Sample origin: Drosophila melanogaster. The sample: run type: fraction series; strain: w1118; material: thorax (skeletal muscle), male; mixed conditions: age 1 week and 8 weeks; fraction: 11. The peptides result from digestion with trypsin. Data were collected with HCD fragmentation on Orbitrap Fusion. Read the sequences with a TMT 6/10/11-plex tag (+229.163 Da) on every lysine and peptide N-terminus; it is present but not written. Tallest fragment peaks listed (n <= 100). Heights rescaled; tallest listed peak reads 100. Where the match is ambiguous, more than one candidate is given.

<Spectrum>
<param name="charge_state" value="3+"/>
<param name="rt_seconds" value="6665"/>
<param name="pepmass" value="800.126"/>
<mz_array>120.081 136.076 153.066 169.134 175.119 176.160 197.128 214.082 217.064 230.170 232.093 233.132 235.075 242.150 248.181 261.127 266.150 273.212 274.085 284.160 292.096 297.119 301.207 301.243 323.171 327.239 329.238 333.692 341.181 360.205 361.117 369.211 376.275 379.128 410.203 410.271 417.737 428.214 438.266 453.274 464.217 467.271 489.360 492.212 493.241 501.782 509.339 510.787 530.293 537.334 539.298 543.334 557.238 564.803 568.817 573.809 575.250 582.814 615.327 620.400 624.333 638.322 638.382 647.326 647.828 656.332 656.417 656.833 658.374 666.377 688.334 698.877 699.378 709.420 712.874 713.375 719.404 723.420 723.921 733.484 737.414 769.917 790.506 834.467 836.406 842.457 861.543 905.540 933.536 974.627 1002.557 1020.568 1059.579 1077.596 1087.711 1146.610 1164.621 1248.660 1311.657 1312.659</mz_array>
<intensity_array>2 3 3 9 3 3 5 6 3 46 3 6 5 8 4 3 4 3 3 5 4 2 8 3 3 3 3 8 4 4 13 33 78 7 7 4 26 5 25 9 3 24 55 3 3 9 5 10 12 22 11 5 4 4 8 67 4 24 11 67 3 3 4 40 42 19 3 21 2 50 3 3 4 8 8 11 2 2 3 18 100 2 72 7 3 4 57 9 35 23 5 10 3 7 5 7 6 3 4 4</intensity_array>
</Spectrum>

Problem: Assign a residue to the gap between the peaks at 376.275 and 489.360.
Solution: The distance between the peaks is 113.085, which fits the residue mass of leucine or isoleucine (L/I), 113.084.

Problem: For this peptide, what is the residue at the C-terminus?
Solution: Lysine, i.e. K.

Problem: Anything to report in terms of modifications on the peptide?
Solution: Yes. Mods: oxidation on M11.

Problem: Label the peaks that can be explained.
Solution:
376.275: y1 +K
489.360: y2 +L
620.400: y3 +M
733.484: y4 +I
790.506: y5 +G
861.543: y6 +A
974.627: y7 +L
1087.711: y8 +I
301.207: b1 +A
438.266: b2 +H
537.334: b3 +V
666.377: b4 +E
333.692: b4 2+
737.414: b5 +A
369.211: b5 2+
834.467: b6 +P
417.737: b6 2+
933.536: b7 +V
467.271: b7 2+
1020.568: b8 +S
510.787: b8 2+
1077.596: b9 +G
539.298: b9 2+
1164.621: b10 +S
582.814: b10 2+
1311.657: b11 +M[+15.9949]
656.332: b11 2+
712.874: b12 2+ +I
719.404: b5-H2O
360.205: b5-H2O 2+
1002.557: b8-H2O
501.782: b8-H2O 2+
1059.579: b9-H2O
530.293: b9-H2O 2+
1146.610: b10-H2O
573.809: b10-H2O 2+
647.326: b11-H2O 2+
273.212: a1
410.271: a2
509.339: a3
638.382: a4
709.420: a5
905.540: a7
169.134: int(PV-CO)
197.128: int(PV)
214.082: int(SGS-H2O)
217.064: int(SM[+15.9949]-H2O)
232.093: int(SGS)
233.132: int(M[+15.9949]I-CO)
235.075: int(SM[+15.9949])
242.150: int(LAG)
261.127: int(M[+15.9949]I)
266.150: int(PVS-H2O)
274.085: int(GSM[+15.9949]-H2O)
284.160: int(PVS)
292.096: int(GSM[+15.9949])
341.181: int(PVSG)
379.128: int(SGSM[+15.9949])
428.214: int(PVSGS)
575.250: int(PVSGSM[+15.9949])
230.170: whole tag
647.828: b11-H2O 2+ isotope
656.833: b11 2+ isotope
713.375: b12 2+ isotope
1312.659: b11 isotope

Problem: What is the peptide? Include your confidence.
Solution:
#1 AHVEAPVSGSM[+15.9949]ILAGIMLK	99%

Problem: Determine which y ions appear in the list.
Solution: y1, y2, y3, y4, y5, y6, y7 and y8.

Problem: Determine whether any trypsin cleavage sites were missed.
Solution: Zero missed sites.

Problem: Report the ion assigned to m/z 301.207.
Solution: That's b1 at m/z 301.207, in other words the first residue (A), charge 1+.